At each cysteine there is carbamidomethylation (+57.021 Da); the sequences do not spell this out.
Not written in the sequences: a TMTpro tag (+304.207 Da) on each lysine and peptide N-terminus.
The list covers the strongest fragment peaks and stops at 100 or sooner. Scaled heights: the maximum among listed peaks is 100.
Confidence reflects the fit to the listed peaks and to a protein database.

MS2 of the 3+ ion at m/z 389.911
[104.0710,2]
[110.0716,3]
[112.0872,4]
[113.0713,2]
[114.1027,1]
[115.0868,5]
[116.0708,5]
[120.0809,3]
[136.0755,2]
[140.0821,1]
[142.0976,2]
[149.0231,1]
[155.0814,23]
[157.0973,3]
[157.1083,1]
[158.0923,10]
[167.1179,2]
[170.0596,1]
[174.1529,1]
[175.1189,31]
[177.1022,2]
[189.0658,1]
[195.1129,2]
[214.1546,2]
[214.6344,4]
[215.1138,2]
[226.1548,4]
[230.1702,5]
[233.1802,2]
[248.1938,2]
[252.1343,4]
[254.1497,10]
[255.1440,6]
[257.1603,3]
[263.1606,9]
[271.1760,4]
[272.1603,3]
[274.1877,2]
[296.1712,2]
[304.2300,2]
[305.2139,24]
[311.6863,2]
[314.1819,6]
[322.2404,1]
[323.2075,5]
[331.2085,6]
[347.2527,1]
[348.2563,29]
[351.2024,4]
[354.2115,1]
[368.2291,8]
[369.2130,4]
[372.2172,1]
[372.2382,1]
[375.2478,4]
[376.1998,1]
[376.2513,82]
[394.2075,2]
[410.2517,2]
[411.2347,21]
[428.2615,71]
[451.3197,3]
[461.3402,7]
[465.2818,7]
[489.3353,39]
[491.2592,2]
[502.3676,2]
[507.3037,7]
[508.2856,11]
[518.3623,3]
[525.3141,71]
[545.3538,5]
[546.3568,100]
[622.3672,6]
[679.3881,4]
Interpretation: ALGPPPGVR
P(correct): 99%
Modified residues: only the fixed ones
Chemical formula: C47[13C]7H91N13[15N]2O13
Monoisotopic mass: 1166.7096 Da
Bonds covered: 8 of 8
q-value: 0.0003
Protein: Fos-related antigen 1 (FOSL1, P15407)
Position in protein: 85-93
Species: Homo sapiens
Precursor neutral mass: 1166.711 Da
Order not fixed by the main ion series: none
Fragment annotation: 112.0872 is imm R-17, 155.0814 is int(GP), 157.0973 is int(GV), 157.1083 is y1-18, 158.0923 is y1-17, 167.1179 is int(PP-28), 175.1189 is y1, 195.1129 is int(PP), 214.6344 is y4^2+, 252.1343 is int(GPP), 254.1497 is int(PGV), 257.1603 is y2-17, 263.1606 is y5^2+, 274.1877 is y2, 305.2139 is whole tag, 311.6863 is y6^2+, 314.1819 is y3-17, 331.2085 is y3, 348.2563 is a1, 351.2024 is int(PPGV), 376.2513 is b1, 410.2517 is y4-18, 411.2347 is y4-17, 428.2615 is y4, 461.3402 is a2, 489.3353 is b2, 508.2856 is y5-17, 518.3623 is a3, 525.3141 is y5, 546.3568 is b3, 622.3672 is y6, 679.3881 is y7

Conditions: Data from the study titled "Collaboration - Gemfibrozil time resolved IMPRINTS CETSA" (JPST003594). Source species: Homo sapiens. The sample: strain: PC3; fraction: 12. Peptides were produced with trypsin as the protease. Tandem mass spectra were obtained on Q Exactive by means of HCD fragmentation.